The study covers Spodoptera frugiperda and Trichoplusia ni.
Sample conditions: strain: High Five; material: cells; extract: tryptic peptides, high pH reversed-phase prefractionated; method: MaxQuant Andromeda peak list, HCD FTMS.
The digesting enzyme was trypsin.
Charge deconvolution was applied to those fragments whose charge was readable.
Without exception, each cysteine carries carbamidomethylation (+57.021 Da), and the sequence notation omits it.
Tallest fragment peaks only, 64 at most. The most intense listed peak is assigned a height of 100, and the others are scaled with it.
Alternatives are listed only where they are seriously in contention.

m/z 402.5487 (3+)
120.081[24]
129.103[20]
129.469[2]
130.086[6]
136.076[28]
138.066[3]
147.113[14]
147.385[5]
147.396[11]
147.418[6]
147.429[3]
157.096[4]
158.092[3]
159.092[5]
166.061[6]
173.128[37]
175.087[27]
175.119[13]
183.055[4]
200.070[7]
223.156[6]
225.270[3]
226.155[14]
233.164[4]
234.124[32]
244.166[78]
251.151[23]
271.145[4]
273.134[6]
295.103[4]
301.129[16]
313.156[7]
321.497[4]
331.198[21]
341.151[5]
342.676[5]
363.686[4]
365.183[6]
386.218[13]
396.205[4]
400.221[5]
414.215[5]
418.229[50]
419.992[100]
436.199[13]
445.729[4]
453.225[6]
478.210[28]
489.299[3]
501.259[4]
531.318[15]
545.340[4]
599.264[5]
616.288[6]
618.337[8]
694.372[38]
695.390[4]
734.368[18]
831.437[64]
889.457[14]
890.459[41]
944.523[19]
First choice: NFLHYISSPK (confidence 99%)
Modified residues: none | Error: +0.2 ppm | Intensity explained: 52% | Backbone bonds with an ion: 8 of 9 | Protein: Large ribosomal subunit protein mL53 (LOC113502236, A0A7E5WFQ7) | Residues: 50-59 | Organism: Trichoplusia ni | Measured neutral mass: 1204.624 Da
Identified fragments: 120.081 (imm(F)), 129.103 (y1-18), 130.086 (y1-17), 136.076 (imm(Y)), 147.113 (y1), 157.096 (y3-18^2), 223.156 (internal-LH-28), 226.155 (y2-18), 234.124 (a2), 244.166 (y2), 251.151 (internal-LH), 273.134 (internal-HY-28), 301.129 (internal-HY), 331.198 (y3), 400.221 (y4-18), 414.215 (internal-LHY), 418.229 (y4), 531.318 (y5), 694.372 (y6), 831.437 (y7), 944.523 (y8)